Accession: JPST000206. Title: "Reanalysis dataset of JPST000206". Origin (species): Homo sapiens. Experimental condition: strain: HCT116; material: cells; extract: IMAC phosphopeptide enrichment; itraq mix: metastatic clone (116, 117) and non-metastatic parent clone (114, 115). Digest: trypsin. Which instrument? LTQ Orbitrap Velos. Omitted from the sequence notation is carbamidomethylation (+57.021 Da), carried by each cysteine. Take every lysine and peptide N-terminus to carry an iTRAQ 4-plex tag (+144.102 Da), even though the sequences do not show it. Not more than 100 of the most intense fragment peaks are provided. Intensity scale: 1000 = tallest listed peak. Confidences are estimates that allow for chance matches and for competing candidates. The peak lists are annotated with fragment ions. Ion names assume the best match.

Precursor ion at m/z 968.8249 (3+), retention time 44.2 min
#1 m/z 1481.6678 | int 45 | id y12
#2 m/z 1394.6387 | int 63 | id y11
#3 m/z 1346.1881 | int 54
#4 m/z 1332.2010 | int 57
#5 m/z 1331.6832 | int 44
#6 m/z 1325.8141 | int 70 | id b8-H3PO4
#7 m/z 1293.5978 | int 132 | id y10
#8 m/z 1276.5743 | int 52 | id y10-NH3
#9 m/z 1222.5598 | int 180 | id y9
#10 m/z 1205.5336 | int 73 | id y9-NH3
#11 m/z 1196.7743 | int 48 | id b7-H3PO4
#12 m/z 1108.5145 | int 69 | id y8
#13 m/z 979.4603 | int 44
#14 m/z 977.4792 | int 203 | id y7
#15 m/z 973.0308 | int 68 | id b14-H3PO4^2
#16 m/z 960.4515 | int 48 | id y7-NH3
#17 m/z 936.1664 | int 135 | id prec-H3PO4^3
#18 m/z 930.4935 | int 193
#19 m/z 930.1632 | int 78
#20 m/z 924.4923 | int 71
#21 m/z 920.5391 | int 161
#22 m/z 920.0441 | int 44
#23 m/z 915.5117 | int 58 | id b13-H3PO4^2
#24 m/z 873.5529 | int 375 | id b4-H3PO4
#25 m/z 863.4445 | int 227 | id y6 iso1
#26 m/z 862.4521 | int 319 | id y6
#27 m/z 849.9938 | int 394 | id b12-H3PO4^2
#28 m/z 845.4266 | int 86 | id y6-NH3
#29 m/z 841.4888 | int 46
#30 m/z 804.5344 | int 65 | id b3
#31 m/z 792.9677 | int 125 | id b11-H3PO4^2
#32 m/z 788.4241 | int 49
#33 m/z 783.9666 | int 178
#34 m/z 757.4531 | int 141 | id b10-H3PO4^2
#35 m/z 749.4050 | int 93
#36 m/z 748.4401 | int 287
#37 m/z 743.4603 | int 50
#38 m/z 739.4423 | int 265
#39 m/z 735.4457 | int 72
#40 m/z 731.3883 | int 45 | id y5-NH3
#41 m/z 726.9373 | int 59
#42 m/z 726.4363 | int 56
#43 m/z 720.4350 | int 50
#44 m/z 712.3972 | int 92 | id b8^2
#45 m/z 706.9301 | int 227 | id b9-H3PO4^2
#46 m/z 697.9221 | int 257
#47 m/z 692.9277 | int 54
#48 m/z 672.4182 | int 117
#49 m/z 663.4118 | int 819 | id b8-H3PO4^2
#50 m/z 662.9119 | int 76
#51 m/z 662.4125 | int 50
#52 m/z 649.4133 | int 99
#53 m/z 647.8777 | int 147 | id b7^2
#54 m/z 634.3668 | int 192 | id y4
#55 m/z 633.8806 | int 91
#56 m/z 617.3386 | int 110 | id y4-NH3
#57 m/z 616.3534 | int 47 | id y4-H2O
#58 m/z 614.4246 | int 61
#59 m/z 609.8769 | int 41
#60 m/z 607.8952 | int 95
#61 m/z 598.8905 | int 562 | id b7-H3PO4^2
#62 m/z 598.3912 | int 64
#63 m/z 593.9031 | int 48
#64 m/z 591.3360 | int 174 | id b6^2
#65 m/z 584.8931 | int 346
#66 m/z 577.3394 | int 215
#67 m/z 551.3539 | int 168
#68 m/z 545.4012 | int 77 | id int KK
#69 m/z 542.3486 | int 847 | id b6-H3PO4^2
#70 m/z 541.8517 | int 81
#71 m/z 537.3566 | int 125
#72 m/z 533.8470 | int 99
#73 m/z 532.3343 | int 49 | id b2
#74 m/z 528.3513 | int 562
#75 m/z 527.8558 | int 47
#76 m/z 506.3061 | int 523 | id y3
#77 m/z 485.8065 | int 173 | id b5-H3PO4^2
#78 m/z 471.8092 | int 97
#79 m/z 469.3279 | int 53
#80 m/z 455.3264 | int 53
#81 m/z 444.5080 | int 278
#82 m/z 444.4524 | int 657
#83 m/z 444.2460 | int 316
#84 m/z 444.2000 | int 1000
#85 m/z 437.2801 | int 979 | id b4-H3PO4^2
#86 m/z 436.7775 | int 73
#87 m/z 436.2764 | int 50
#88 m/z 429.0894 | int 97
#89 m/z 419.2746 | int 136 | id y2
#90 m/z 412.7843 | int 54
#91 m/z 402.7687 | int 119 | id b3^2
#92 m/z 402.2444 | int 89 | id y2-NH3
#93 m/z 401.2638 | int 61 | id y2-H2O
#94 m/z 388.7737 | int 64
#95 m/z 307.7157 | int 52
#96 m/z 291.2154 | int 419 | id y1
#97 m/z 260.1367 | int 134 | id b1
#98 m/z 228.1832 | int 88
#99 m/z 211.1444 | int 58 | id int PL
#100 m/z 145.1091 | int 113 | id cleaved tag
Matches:
1. DKKS(ph)PLIESTANMDNNQSQK | secure
Modified residues: phosphorylation on S4
Elemental formula: C107[13C]12H203N32[15N]4O43PS
Error: -0.6 ppm
Explained intensity: 55%
Taxon: Homo sapiens